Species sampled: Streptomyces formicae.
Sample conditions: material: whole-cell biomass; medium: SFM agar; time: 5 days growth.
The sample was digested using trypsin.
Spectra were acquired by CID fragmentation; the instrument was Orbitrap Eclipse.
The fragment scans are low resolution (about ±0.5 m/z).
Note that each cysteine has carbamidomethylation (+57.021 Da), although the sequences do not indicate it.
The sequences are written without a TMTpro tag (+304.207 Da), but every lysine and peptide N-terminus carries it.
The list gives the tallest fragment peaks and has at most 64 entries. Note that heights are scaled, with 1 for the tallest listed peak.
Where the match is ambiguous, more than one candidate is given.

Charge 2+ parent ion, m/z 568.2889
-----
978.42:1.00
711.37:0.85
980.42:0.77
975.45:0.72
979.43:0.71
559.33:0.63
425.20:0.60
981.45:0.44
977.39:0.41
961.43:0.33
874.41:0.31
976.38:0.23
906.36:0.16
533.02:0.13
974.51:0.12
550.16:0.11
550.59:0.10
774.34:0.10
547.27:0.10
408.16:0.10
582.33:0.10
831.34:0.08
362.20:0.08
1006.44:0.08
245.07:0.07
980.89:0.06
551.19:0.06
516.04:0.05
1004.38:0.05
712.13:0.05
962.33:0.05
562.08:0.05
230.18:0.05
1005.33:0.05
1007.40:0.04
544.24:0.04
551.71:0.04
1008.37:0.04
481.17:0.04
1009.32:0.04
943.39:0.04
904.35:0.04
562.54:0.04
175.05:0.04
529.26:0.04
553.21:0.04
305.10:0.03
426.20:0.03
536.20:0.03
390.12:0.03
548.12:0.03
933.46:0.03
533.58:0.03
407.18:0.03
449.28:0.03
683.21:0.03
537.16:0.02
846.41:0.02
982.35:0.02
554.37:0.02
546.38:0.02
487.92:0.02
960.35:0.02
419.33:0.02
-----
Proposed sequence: GGYEYSR
Confidence: very high
Other possibilities: none found
Modifications: only the fixed ones; Calculated mass: 1134.5630 Da; Mass error: +0.2 ppm; Cleavages seen: 6 of 6; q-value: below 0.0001; Residues whose order the peaks leave open: none
Ion assignments:
175.05  y1
245.07  y2-NH3
362.20  b1
407.18  y3-H2O
408.16  y3-NH3
419.33  b2
425.20  y3
426.20  y3 M+1
536.20  y4-H2O
559.33  precursor-H2O^2+
582.33  b3
711.37  b4
774.34  y6
846.41  a5
874.41  b5
933.46  a6
943.39  b6-H2O
961.43  b6
962.33  b6 M+1